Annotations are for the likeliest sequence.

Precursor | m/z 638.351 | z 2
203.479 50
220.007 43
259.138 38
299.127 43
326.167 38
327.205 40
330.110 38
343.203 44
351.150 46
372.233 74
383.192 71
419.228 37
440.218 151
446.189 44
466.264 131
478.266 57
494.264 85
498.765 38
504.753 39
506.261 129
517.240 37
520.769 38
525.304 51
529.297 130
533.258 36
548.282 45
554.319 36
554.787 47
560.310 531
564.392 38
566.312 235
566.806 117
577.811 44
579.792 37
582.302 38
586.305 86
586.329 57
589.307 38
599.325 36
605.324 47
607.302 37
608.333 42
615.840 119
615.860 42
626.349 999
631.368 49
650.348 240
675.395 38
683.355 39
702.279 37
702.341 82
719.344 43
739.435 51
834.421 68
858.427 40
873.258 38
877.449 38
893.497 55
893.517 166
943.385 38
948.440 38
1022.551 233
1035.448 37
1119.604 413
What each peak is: 327.205 [y3-H2O]; 383.192 [b3]; 440.218 [b4]; 494.264 [internal-PEGPI]; 529.297 [y5]; 560.310 [y11^2]; 608.333 [y6-H2O]; 626.349 [y6]; 650.348 [b6]; 739.435 [y7]; 893.517 [y9]; 1022.551 [y10]; 1119.604 [y11]
Top hit: (+57.02)-VPEGPIPPSTPK
Chance of being right: 90%
Could also be: none
Mods: carbamidomethylation on the N-terminus
Theoretical neutral mass: 1274.6871 Da
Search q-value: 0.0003
Protein match: Beta-galactosidase (GLB1, P16278)
Species: Homo sapiens
Neutral mass: 1274.687 Da
Residues whose order the peaks leave open: P8-K12

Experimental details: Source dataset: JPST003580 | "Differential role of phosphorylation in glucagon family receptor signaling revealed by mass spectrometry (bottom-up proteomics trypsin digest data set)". This one is from Homo sapiens. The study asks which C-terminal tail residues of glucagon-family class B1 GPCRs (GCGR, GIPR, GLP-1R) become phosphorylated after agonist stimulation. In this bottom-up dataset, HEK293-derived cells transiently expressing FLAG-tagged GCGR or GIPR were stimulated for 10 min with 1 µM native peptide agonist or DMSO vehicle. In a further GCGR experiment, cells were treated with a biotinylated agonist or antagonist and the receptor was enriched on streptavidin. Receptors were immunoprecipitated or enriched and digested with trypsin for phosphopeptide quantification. The sample: strain: FreeStyle 293-F; material: cells; treatment: vehicle (DMSO); time: 10 min. Proteins were proteolysed with trypsin.